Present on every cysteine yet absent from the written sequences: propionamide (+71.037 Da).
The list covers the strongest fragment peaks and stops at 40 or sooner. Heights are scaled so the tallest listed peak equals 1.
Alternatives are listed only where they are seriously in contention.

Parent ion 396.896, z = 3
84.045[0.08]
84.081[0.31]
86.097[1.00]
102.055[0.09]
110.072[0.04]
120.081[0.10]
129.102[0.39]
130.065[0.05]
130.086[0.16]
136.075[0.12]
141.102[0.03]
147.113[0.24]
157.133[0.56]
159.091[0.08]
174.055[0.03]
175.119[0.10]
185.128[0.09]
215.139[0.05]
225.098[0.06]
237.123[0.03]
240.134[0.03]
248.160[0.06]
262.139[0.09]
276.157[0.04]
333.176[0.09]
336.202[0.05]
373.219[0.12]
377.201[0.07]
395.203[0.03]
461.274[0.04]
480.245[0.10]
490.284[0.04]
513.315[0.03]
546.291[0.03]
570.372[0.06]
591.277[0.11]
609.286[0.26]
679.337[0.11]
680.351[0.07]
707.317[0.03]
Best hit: RKVEWLTEK - almost certain
Modified residues: none; Chemical formula: C54H89N15O15; Theoretical neutral mass: 1187.6663 Da; Matched intensity: 51%; Backbone bonds with an ion: 5 of 8; Measured neutral mass: 1187.666 Da; Residues whose order the peaks leave open: R1-E4
Peak assignments:
- L/I immonium, 86.097
- y1-H2O, 129.102
- K-NH3 immonium, 84.081
- y1, 147.113
- y1-NH3, 130.086
- E immonium, 102.055
- W immonium, 159.091
- E-H2O immonium, 84.045
- y3, 377.201
- b4-H2O++, 248.160
- y4, 490.284
- y2, 276.157
- b4, 513.315

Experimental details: The study isolates and characterises a virophage (PgVV-14T) that co-infects the alga Phaeocystis globosa together with the giant virus PgV-14T. Proteomics was done on purified viral particles, a virophage-only lysate, and infected versus control cells at early, middle and late infection (4, 6 and 8 h). Sample conditions: method: Q Exactive HF. Peptides were produced with trypsin as the protease. The data were collected using HCD fragmentation.